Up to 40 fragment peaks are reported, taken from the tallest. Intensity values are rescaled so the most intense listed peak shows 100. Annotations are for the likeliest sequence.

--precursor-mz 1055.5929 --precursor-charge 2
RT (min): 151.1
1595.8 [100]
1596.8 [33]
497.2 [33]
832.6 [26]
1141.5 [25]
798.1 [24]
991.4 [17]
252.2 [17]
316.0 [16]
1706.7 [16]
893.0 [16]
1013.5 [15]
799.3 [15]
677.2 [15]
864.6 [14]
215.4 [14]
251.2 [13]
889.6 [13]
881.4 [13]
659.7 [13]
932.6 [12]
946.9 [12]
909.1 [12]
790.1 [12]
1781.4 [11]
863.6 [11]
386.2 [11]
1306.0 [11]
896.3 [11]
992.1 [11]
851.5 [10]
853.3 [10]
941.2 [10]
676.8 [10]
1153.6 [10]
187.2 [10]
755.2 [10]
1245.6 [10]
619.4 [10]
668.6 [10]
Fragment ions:
- y10, 1013.5
- y11 +Q, 1141.5
- y15, 1595.8
- b3 +TLT, 316.0
- y16-H2O++, 853.3
- b5-H2O, 497.2
- y15 13C, 1596.8
Plausible peptides:
1. TLTAQPELDQSVALAAQLIK: high
PTMs: none
From protein: Insulinase family protein (H16_A0365, Q0KEQ5)
Position in protein: 131-150
Stretches of unproven order: T1-T3, A4-Q5, P6-D9, S11-K20

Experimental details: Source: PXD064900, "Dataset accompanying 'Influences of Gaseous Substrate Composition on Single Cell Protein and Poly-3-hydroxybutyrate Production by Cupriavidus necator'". The sample was sourced from Cupriavidus necator H16. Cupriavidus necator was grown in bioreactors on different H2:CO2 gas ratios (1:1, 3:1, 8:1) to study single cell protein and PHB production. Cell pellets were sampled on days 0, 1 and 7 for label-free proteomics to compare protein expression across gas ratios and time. The digestion used trypsin. Mass spectrometer: Orbitrap Fusion Lumos. The fragment scans are low resolution (about ±0.5 m/z).